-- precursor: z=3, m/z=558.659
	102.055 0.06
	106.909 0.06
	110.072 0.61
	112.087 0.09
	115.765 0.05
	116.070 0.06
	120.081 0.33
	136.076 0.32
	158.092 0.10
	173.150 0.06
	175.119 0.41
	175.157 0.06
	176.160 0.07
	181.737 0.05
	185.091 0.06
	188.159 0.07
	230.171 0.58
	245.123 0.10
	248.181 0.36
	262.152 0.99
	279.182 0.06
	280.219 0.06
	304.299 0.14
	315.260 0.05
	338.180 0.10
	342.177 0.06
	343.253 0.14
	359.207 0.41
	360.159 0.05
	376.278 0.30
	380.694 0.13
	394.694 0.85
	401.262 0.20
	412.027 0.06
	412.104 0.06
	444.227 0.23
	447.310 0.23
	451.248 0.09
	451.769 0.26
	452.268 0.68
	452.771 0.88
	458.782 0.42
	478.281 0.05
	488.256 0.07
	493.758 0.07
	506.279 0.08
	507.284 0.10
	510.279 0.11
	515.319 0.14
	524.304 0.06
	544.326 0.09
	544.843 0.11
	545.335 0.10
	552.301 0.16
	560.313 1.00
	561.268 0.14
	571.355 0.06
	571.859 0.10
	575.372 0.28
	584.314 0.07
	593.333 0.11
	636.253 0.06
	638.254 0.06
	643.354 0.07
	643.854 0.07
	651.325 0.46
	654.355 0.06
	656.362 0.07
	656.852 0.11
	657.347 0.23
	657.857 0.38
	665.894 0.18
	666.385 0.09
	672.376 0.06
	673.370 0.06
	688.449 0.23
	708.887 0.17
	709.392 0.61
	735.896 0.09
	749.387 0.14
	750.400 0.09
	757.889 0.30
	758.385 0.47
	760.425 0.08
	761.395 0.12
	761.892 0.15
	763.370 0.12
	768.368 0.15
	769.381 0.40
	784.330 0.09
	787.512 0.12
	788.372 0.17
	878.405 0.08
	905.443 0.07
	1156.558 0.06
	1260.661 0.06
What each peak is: y1 at 376.278 | y2 at 447.310 | y3 at 575.372 | y4 at 688.449 | y5 at 787.512 | b1 at 359.207 | b2 at 488.256 | b3 at 651.325 | b4 at 788.372 | b4++ at 394.694 | b5++ at 444.227 | b6++ at 493.758 | immonium E at 102.055 | immonium H at 110.072 | immonium Y at 136.076 | cleaved tag at 230.171
Ranking:
* (tmt)-EEYHVVIQAK(tmt) (confident)
Explained intensity: 27% | Bonds covered: 9 of 9 | Species: Rattus norvegicus | Order not fixed by the main ion series: none

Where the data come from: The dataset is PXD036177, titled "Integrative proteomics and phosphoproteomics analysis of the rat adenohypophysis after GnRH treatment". The sample was prepared from Rattus norvegicus. Sample conditions: material: adenohypophysis; multiplexed conditions: negative control and GnRH (gonadorelin) treated. Peptides were produced with trypsin as the protease. Mass spectrometer Q Exactive HF, fragmentation HCD.